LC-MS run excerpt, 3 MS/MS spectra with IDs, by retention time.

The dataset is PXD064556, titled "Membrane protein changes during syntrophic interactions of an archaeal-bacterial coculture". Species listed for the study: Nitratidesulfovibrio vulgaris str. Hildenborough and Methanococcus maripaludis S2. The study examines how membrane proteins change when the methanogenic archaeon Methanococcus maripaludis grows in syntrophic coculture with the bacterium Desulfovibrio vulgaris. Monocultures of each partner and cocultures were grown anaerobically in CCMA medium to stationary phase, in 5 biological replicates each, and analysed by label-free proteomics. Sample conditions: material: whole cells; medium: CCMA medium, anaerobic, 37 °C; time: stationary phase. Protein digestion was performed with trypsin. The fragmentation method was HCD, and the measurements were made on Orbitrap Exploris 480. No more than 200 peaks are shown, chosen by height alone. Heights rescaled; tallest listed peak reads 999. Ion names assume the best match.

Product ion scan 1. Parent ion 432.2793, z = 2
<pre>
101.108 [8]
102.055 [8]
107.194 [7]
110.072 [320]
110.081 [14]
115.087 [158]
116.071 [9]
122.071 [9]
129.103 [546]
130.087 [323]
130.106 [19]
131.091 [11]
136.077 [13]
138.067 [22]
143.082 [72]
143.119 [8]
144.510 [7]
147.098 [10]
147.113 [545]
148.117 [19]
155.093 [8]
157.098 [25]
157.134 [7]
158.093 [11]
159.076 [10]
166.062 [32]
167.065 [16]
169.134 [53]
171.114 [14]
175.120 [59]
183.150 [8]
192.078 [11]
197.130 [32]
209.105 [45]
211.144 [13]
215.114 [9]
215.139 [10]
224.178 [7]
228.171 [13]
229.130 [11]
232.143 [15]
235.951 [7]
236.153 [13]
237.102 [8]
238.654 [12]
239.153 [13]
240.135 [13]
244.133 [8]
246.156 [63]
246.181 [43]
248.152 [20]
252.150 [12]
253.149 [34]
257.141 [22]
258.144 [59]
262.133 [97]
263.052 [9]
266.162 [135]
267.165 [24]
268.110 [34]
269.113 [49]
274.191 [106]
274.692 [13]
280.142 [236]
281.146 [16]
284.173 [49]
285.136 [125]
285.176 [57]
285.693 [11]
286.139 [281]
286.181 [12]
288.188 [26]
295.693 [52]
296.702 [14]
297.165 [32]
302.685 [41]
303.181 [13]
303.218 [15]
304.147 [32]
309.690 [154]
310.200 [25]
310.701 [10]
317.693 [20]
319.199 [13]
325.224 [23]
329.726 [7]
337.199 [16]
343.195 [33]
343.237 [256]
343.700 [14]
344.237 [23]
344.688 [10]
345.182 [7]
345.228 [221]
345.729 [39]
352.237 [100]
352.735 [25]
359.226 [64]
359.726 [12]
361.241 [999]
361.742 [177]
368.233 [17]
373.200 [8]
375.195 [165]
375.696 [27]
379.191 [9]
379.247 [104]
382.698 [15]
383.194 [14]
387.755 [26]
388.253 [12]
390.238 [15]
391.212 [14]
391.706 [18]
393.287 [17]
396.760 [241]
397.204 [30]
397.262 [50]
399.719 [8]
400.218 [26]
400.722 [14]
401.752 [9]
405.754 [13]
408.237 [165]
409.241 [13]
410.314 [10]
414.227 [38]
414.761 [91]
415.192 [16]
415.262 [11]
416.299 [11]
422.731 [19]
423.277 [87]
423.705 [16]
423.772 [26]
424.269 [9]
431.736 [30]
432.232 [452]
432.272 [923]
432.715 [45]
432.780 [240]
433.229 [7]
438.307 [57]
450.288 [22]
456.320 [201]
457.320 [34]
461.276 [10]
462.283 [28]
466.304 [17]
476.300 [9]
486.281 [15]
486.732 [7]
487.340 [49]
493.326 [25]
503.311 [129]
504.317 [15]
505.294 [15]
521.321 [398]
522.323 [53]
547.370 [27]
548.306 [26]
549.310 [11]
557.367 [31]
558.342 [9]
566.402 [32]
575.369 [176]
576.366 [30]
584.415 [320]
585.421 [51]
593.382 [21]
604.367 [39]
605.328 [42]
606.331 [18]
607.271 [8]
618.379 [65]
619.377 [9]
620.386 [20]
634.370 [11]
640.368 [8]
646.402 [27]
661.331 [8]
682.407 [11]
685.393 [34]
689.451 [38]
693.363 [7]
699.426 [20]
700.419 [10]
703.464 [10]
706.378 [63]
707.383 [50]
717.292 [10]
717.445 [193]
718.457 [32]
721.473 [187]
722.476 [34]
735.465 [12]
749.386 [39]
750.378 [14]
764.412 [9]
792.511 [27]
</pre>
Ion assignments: 147.113 y1 +K, 246.181 y2 +V, 343.237 y3 +P, 456.320 y4 +L, 584.415 y5 +K, 721.473 y6 +H, 361.241 y6^2+, 792.511 y7 +A, 396.760 y7^2+, 143.082 b2 +AA, 280.142 b3 +H, 408.237 b4 +K, 521.321 b5 +L, 618.379 b6 +P, 309.690 b6^2+, 717.445 b7 +V, 359.226 b7^2+, 129.103 y1-H2O, 130.087 y1-NH3, 228.171 y2-H2O, 325.224 y3-H2O, 438.307 y4-H2O, 262.133 b3-H2O, 391.212 b4-NH3, 503.311 b5-H2O, 699.426 b7-H2O, 700.419 b7-NH3, 115.087 a2, 493.326 a5, 689.451 a7, 423.277 precursor-H2O^2+, 169.134 internal PV-CO, 183.150 internal LP-CO, 197.130 internal PV, 209.105 internal AH, 211.144 internal LP, 266.162 internal HK, 337.199 internal AHK, 379.247 internal HKL, 476.300 internal HKLP, 101.108 immonium K, 110.072 immonium H, 130.106 y1-H2O iso1, 131.091 y1-NH3 iso1, 148.117 y1 iso1, 267.165 internal HK iso1, 281.146 b3 iso1, 344.237 y3 iso1, 359.726 b7^2+ iso1, 361.742 y6^2+ iso1, 397.262 y7^2+ iso1, 409.241 b4 iso1, 457.320 y4 iso1, 504.317 b5-H2O iso1, 522.323 b5 iso1, 585.421 y5 iso1, 619.377 b6 iso1, 722.476 y6 iso1
Peptide: AAHKLPVK
Reliability: 99%
Formula: C40H70N12O9; Neutral mass: 862.544 Da

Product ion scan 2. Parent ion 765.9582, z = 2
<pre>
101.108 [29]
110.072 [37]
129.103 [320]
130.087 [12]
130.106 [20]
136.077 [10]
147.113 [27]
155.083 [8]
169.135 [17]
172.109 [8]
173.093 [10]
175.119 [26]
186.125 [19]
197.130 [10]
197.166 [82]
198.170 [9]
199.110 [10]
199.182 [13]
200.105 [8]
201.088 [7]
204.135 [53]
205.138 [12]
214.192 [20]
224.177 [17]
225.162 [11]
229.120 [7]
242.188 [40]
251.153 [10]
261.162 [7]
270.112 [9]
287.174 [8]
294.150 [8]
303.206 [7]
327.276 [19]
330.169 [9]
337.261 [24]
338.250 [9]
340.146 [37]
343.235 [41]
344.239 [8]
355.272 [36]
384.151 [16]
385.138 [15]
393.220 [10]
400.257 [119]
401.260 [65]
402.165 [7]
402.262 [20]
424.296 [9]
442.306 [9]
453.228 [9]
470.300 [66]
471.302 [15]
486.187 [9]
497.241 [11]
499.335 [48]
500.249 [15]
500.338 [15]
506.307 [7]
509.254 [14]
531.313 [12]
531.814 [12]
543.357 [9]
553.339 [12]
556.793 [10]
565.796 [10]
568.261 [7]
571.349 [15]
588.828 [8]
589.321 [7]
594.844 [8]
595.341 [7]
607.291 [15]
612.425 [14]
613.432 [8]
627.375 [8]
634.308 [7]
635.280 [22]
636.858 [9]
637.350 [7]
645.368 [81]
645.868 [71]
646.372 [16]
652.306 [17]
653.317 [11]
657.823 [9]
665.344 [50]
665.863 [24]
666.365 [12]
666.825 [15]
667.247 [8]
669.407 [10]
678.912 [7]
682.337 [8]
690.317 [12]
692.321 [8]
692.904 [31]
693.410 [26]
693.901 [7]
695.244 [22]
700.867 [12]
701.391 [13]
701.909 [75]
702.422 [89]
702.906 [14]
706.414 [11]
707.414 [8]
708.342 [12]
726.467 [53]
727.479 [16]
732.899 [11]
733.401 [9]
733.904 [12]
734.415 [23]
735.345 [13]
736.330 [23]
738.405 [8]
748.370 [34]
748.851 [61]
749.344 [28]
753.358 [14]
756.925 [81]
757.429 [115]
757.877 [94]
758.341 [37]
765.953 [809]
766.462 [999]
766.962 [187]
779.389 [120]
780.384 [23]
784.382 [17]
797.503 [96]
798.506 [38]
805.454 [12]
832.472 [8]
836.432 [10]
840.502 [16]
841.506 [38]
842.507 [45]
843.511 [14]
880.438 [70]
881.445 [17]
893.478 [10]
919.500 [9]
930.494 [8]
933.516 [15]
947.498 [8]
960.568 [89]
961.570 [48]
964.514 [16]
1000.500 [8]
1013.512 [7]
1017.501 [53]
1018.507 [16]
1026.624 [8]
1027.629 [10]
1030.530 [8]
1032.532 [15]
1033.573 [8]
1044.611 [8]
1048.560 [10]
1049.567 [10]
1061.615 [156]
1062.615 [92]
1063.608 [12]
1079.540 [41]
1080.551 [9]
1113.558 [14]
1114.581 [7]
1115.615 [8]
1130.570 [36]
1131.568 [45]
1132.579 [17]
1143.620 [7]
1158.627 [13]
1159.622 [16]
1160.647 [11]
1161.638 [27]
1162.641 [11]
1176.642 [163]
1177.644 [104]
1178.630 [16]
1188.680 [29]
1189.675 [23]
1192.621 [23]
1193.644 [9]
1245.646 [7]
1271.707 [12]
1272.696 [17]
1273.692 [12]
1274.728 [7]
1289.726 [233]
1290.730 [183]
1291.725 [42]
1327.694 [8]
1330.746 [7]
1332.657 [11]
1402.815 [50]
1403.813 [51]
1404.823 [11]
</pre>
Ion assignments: 147.113 y1 +K, 343.235 y3 +PV, 499.335 y4 +R, 612.425 y5 +I, 726.467 y6 +N, 797.503 y7 +A, 960.568 y8 +Y, 1061.615 y9 +T, 531.313 y9^2+, 1176.642 y10 +D, 588.828 y10^2+, 1289.726 y11 +L, 645.368 y11^2+, 1402.815 y12 +I, 701.909 y12^2+, 242.188 b2 +KI, 355.272 b3 +L, 470.300 b4 +D, 571.349 b5 +T, 734.415 b6 +Y, 805.454 b7 +A, 919.500 b8 +N, 1188.680 b10 +IR, 594.844 b10^2+, 692.904 b12^2+ +PV, 129.103 y1-H2O, 130.087 y1-NH3, 1158.627 y10-H2O, 1159.622 y10-NH3, 1271.707 y11-H2O, 1272.696 y11-NH3, 636.858 y11-NH3^2+, 224.177 b2-H2O, 225.162 b2-NH3, 337.261 b3-H2O, 553.339 b5-H2O, 101.108 a1, 214.192 a2, 327.276 a3, 442.306 a4, 543.357 a5, 706.414 a6, 765.953 precursor^2+, 169.135 internal PV-CO, 197.130 internal PV, 229.120 internal LD, 330.169 internal LDT, 136.077 immonium Y, 130.106 y1-H2O iso1, 344.239 y3 iso1, 471.302 b4 iso1, 500.338 y4 iso1, 531.814 y9^2+ iso1, 595.341 b10^2+ iso1, 613.432 y5 iso1, 645.868 y11^2+ iso1, 646.372 y11^2+ iso2, 693.410 b12^2+ iso1, 707.414 a6 iso1, 798.506 y7 iso1, 961.570 y8 iso1, 1062.615 y9 iso1, 1177.644 y10 iso1, 1189.675 b10 iso1, 1273.692 y11-NH3 iso1, 1290.730 y11 iso1, 1291.725 y11 iso2, 1403.813 y12 iso1, 1404.823 y12 iso2
Peptide: KILDTYANIRPVK
Reliability: 99%
Formula: C70H119N19O19; Neutral mass: 1529.902 Da
Likely co-fragmented peptide: QASDLHTPMFTQR [z=2] - 175.119 y1, 200.105 b2, 402.165 b4, 652.306 b6, 682.337 y5, 753.358 b7, 779.389 y6, 880.438 y7, 1017.501 y8

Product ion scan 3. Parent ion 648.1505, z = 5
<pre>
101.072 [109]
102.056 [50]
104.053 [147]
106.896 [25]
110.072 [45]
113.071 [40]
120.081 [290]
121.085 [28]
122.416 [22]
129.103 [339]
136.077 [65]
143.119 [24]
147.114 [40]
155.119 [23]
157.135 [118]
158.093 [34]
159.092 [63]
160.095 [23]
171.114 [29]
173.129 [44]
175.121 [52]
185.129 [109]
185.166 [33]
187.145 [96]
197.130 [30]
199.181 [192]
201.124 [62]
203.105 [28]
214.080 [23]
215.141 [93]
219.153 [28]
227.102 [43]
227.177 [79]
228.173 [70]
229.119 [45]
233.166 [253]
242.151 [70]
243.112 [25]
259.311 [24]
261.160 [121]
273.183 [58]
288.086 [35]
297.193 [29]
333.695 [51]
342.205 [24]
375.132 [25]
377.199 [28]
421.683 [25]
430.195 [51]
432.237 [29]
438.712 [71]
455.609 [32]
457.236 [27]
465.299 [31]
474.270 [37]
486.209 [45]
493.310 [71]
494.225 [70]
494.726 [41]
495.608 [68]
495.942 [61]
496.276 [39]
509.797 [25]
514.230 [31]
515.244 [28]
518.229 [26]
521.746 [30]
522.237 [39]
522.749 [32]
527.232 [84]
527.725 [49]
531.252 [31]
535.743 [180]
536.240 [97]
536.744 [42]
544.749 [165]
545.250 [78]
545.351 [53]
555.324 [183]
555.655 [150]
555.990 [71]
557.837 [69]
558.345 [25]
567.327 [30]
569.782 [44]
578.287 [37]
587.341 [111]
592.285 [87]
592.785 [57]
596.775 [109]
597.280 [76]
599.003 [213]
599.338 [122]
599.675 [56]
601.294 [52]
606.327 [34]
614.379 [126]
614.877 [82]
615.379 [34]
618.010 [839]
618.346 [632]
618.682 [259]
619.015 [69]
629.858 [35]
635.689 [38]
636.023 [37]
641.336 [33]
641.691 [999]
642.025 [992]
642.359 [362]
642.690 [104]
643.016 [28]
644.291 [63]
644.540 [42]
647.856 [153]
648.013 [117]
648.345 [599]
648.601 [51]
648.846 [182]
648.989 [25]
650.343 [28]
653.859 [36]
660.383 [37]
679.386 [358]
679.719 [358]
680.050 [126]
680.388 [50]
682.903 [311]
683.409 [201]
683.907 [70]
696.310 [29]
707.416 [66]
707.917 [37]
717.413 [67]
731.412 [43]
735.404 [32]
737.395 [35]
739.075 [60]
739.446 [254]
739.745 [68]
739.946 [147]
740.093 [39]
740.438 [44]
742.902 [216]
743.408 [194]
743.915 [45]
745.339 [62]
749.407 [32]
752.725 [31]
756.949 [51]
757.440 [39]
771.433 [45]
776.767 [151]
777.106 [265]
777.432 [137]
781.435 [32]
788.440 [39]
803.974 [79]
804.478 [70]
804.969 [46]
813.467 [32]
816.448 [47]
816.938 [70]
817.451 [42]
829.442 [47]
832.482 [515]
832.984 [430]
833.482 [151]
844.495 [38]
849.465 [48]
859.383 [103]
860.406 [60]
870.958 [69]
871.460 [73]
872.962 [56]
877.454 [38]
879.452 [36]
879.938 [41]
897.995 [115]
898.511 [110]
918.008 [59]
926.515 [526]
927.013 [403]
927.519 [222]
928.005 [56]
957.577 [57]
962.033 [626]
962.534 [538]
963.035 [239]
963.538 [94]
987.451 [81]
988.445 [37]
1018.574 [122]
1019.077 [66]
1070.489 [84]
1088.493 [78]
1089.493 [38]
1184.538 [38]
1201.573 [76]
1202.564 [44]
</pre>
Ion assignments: 175.121 y1 +R, 545.351 y4 +RLT, 273.183 y4^2+, 660.383 y5 +D, 493.310 y8^2+ +IIV, 557.837 y9^2+ +E, 614.379 y10^2+ +L, 682.903 y11^2+ +H, 455.609 y11^3+, 739.446 y12^2+ +L, 803.974 y13^2+ +E, 832.482 y14^2+ +G, 555.324 y14^3+, 897.995 y15^2+ +M, 599.003 y15^3+, 926.515 y16^2+ +G, 618.010 y16^3+, 962.033 y17^2+ +A, 641.691 y17^3+, 1018.574 y18^2+ +I, 679.386 y18^3+, 228.173 b2 +VK, 515.244 b5 +GDD, 644.291 b6 +E, 745.339 b7 +T, 859.383 b8 +N, 430.195 b8^2+, 987.451 b9 +Q, 494.225 b9^2+, 1088.493 b10 +T, 544.749 b10^2+, 1201.573 b11 +L, 601.294 b11^2+, 158.093 y1-NH3, 918.008 y16-NH3^2+, 421.683 b8-NH3^2+, 1070.489 b10-H2O, 535.743 b10-H2O^2+, 1184.538 b11-NH3, 592.285 b11-H2O^2+, 644.540 precursor-H2O^5+, 157.135 internal IA-CO, 185.129 internal IA, 187.145 internal TL-CO, 197.130 internal TL-H2O, 199.181 internal LI-CO, 215.141 internal TL, 227.177 internal LI, 242.151 internal IAG, 243.112 internal NQ, 288.086 internal GDD, 101.072 immonium Q, 102.056 immonium E, 104.053 immonium M, 110.072 immonium H, 494.726 b9^2+ iso1, 536.240 b10-H2O^2+ iso1, 536.744 b10-H2O^2+ iso2, 545.250 b10^2+ iso1, 555.655 y14^3+ iso1, 555.990 y14^3+ iso2, 592.785 b11-H2O^2+ iso1, 599.338 y15^3+ iso1, 599.675 y15^3+ iso2, 614.877 y10^2+ iso1, 615.379 y10^2+ iso2, 618.346 y16^3+ iso1, 618.682 y16^3+ iso2, 619.015 y16^3+ iso3, 642.025 y17^3+ iso1, 642.359 y17^3+ iso2, 642.690 y17^3+ iso3, 679.719 y18^3+ iso1, 680.050 y18^3+ iso2, 680.388 y18^3+ iso3, 683.409 y11^2+ iso1, 683.907 y11^2+ iso2, 739.946 y12^2+ iso1, 804.478 y13^2+ iso1, 832.984 y14^2+ iso1, 833.482 y14^2+ iso2, 927.013 y16^2+ iso1, 927.519 y16^2+ iso2, 962.534 y17^2+ iso1, 963.035 y17^2+ iso2, 963.538 y17^2+ iso3, 1019.077 y18^2+ iso1, 1089.493 b10 iso1
Peptide: VKGDDETNQTLIAGMGELHLEIIVDRLTR
Reliability: 99%
Formula: C138H234N40O47S; Neutral mass: 3235.716 Da